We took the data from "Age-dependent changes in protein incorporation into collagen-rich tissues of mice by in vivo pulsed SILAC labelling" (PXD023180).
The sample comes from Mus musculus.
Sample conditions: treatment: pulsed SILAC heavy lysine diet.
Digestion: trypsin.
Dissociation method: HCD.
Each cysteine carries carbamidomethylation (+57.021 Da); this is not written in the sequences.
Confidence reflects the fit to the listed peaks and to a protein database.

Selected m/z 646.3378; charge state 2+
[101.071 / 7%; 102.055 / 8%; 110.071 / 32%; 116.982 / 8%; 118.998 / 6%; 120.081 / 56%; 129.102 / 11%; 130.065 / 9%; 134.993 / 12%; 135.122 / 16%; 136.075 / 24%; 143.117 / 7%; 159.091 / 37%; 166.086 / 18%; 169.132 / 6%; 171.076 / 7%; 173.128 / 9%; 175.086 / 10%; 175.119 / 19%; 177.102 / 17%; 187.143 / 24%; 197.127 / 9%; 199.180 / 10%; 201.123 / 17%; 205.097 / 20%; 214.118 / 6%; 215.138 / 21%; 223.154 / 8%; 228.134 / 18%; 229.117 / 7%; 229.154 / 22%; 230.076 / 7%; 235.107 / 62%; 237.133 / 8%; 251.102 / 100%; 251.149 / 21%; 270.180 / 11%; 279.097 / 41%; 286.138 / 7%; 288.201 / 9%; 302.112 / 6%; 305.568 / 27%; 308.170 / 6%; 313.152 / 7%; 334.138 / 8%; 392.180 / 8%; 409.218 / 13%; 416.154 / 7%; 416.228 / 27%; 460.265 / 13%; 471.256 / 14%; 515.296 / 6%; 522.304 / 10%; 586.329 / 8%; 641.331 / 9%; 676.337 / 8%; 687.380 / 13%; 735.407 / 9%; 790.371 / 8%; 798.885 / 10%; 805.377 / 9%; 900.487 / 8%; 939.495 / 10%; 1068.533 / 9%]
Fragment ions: y1 +F at 166.09; y3 +HL at 416.23; y4 +V at 515.30; y5 +A at 586.33; y6 +T at 687.38; y8 +NV at 900.49; b2 +DY at 279.10; b3 +L at 392.18; a2 at 251.10; int(AVH) at 308.17; int(TAVH) at 409.22; H immonium at 110.07; F immonium at 120.08; Y immonium at 136.08
Possible sequences: {"DYLNVTAVHLF": 0.99}
Monoisotopic mass: 1290.6608 Da
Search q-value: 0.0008
Termini: one end was not made by the enzyme
Order not shown by the fragments: D1-Y2, N4-V5, H9-L10